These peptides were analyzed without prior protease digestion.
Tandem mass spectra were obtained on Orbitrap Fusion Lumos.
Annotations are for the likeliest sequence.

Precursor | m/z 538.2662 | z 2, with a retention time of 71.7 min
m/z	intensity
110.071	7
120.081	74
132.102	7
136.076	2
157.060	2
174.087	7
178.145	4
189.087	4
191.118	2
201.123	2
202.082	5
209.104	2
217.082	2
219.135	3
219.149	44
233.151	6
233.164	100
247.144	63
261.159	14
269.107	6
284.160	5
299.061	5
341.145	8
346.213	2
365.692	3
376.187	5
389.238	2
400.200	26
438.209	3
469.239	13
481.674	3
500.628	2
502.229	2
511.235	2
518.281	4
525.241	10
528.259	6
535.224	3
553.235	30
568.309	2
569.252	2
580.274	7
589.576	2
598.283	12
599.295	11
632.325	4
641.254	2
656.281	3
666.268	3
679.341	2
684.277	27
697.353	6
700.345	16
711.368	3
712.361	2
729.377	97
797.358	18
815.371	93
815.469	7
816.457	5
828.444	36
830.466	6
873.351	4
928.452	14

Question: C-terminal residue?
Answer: Leucine or isoleucine (L/I).

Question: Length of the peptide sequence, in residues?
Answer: The peptide is 9 residues long.

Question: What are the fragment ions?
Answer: y1+ = 132.102 | y3+ = 400.200 | y4+ = 528.259 | y5+ = 599.295 | y6+ = 700.345 | y7+ = 815.371 | y8+ = 928.452 | b2+ = 261.159 | b3+ = 376.187 | y4-NH3+ = 511.235 | y7-H2O+ = 797.358 | a2+ = 233.164 | DT-CO internal = 189.087 | DT internal = 217.082 | HM internal = 269.107 | TAQH internal = 438.209 | imm H = 110.071 | imm F = 120.081

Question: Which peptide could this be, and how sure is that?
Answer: FIDTAQHML
Conf.: 99%

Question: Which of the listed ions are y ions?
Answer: y1, y3, y4, y5, y6, y7 and y8.